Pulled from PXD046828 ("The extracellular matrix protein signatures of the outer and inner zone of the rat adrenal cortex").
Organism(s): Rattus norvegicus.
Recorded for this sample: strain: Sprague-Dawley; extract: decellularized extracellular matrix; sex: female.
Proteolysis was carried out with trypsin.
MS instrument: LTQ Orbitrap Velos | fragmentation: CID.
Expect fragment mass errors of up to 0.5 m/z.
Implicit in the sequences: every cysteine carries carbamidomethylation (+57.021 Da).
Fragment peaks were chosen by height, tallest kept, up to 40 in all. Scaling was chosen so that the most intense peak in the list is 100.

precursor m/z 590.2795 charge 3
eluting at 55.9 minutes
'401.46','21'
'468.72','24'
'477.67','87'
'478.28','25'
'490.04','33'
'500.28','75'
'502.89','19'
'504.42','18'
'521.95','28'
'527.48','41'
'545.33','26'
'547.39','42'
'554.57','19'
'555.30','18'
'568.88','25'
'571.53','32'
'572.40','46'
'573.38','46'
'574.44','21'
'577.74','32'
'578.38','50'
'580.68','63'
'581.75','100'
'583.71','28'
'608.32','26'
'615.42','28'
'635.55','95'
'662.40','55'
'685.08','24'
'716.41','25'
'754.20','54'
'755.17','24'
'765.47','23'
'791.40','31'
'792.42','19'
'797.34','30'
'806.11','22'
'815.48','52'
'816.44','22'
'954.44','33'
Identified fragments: 547.39 [y5+] | 662.40 [y6+] | 791.40 [y7+] | 954.44 [y8+] | 477.67 [y8++] | 527.48 [y9++] | 577.74 [y10++] | 635.55 [y11++] | 685.08 [y12++] | 806.11 [y14++] | 500.28 [b5+] | 615.42 [b6+] | 716.41 [b7+] | 815.48 [b8+] | 490.04 [b9++] | 554.57 [b10++] | 468.72 [y8-H2O++] | 568.88 [y10-H2O++] | 545.33 [b10-H2O++] | 792.42 [y7+ isotope] | 816.44 [b8+ isotope]
Likeliest peptide: ASEIVDTVYEDGDSIR [99%]
Mods: none | Monoisotopic mass: 1767.8163 Da | Share of listed intensity explained: 55% | Measured neutral mass: 1767.817 Da | Order taken from the database: A1-S2, E3-I4, G12-R16